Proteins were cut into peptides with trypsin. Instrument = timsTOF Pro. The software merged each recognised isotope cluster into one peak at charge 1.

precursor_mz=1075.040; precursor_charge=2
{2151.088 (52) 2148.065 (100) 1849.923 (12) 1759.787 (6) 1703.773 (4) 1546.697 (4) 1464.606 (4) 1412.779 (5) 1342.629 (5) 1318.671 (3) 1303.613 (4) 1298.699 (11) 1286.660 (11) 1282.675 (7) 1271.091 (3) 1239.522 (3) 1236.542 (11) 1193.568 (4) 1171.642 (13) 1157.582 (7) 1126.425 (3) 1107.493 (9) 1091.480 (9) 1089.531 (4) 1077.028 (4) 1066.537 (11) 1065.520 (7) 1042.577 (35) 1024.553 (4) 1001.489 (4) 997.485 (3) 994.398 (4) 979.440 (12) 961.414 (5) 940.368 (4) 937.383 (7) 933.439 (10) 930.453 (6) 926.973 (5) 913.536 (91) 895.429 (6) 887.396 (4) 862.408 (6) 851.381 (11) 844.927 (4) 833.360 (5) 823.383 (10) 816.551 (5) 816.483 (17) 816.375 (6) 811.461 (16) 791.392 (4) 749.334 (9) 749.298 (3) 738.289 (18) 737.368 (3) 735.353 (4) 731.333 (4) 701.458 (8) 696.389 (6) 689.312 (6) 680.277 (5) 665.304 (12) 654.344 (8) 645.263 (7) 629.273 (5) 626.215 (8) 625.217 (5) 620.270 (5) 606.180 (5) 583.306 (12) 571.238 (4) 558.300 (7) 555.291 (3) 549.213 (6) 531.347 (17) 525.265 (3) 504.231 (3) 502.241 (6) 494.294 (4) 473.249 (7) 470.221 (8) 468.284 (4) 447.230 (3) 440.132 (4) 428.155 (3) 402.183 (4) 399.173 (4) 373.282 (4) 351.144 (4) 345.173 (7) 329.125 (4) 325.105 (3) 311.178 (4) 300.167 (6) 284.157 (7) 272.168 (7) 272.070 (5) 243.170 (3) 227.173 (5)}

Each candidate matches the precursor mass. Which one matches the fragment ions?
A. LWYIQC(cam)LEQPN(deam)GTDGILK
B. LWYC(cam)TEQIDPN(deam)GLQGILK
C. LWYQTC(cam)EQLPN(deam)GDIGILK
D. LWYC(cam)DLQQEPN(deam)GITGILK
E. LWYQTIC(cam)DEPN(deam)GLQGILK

Option D. Matched b and y ion counts: 3 for A, 3 for B, 3 for C, 14 for D and 3 for E.

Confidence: confident
Fragment annotation:
243.170 → y2-NH3
300.167 → b2
373.282 → y3
531.347 → y5
701.458 → y7
738.289 → b5
816.483 → y8
823.383 → a6
833.360 → b6-H2O
851.381 → b6
913.536 → y9
961.414 → b7-H2O
979.440 → b7
1024.553 → y10-H2O
1042.577 → y10
1066.537 → p-NH3^2+
1107.493 → b8
1236.542 → b9
1298.699 → y12
1759.787 → b15-NH3
1849.923 → y16